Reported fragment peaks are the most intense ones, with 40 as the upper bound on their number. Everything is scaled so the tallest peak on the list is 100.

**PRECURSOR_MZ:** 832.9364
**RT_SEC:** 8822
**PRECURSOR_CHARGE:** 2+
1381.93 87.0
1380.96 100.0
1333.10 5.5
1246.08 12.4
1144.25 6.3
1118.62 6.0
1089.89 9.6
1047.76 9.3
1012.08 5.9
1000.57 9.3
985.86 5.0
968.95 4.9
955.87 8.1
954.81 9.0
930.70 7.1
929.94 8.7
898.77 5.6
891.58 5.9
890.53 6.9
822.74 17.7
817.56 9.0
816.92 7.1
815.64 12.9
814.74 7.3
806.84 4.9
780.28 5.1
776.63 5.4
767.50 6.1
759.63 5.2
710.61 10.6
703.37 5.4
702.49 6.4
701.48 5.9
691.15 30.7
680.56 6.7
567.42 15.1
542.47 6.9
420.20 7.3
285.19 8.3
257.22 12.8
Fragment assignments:
- a2, 257.22
- b2, 285.19
- y4, 420.20
- y5, 567.42
- y6, 680.56
- y12²⁺, 691.15
- b8, 985.86
- y10-H2O, 1118.62
- b10, 1246.08
- y12, 1380.96
- y12 13C, 1381.93
Call: (+57.02)-NIPFDELVLFSSAR (40%)

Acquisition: The material is from Staphylococcus aureus subsp. aureus str. Newman. Sample details: strain: Newman; material: cells; medium: chemically defined medium without methionine; treatment: methionine addition after methionine deprivation; dose: 10 mM methionine; time: 60 min after methionine addition; method: Orbitrap Elite, label-free. Protein digestion was performed with trypsin. These are CID spectra. Low-resolution MS/MS; allow 0.5 m/z on fragment masses.